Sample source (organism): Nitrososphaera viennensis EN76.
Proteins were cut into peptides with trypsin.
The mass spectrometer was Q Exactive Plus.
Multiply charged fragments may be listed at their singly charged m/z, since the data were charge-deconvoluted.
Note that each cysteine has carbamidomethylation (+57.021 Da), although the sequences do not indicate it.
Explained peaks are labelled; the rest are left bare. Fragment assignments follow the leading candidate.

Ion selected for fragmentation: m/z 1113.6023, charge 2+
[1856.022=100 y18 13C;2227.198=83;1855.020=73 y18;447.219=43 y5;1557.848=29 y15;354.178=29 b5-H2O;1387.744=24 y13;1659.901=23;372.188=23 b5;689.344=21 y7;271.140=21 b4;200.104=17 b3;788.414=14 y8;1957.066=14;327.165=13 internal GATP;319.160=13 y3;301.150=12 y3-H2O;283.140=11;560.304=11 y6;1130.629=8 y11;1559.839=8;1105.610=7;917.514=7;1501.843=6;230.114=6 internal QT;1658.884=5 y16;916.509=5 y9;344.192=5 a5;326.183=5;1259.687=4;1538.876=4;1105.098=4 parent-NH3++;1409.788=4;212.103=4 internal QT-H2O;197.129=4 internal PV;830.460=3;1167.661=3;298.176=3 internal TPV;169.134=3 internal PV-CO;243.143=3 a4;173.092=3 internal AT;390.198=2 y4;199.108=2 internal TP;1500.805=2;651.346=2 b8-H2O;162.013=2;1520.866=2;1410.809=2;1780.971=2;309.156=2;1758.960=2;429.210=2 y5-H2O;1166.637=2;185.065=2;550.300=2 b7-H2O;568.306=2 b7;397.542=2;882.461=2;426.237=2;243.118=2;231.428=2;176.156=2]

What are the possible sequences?
AAGATPVTGLEQTLKVEIGAGDK (prob. 99%)

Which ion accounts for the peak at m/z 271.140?
The ion at m/z 271.140 is b4, corresponding to the first 4 residues (AAGA), charge 1+.